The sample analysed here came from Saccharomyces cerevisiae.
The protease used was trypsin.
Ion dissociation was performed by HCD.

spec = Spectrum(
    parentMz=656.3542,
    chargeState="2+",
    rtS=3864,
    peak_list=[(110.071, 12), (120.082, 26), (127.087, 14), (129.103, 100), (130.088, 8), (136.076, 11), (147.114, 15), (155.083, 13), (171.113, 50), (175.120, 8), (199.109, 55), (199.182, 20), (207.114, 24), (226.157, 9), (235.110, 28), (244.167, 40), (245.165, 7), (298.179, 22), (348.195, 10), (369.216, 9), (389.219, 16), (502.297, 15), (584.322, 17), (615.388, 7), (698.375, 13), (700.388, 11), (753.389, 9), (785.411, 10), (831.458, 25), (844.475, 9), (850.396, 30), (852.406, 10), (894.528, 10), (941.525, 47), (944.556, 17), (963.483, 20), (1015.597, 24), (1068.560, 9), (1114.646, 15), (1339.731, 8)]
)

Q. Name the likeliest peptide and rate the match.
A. [Gln->pyro-Glu]-QMKPFLGPWPK - firm

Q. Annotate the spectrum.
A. y1-H2O+ (129.10) | y8+ (941.53) | y2+ (244.17) | F immonium (120.08) | y5+ (584.32) | y1+ (147.11) | b7+ (785.41) | y7+ (844.48) | y2-H2O+ (226.16) | y1-NH3+ (130.09)